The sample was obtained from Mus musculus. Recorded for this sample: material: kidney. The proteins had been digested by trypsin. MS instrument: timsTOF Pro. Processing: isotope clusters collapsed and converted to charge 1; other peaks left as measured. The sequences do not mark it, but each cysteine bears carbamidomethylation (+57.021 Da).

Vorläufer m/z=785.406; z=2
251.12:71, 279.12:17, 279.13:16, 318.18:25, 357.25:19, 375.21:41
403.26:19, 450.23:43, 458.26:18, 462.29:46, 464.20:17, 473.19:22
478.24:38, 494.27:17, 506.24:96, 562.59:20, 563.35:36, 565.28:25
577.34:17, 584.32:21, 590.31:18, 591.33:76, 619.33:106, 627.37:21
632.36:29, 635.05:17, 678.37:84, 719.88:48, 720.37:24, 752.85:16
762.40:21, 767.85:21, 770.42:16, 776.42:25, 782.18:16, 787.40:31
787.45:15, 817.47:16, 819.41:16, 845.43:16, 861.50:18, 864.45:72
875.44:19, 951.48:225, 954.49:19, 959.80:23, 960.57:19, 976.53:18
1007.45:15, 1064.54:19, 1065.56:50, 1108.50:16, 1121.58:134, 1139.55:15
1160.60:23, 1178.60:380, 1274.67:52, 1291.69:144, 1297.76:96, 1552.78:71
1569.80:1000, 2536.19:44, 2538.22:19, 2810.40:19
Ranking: {"MFIGGLSWDTTK(hib)K": "highly likely", "MFIGGLSWDTTKK(hib)": "less likely"}
The doubt is over which residue is modified.
Molecular formula: C72H112N16O21S
Matched intensity: 71%
Taxon: Mus musculus
Residues the ladder does not order: T11-K13
What each peak is for the first candidate:
- 462.29: y3
- 563.35: y4
- 678.37: y5
- 864.45: y6
- 951.48: y7
- 1121.58: y9
- 1178.60: y10
- 1291.69: y11
- 719.88: y12²⁺
- 279.12: b2
- 506.24: b5
- 619.33: b6
- 1108.50: b10
- 1160.60: y10-H2O
- 1274.67: y11-NH3
- 251.12: a2
- 478.24: a5
- 591.33: a6
- 1569.80: precursor
- 318.18: internal FIG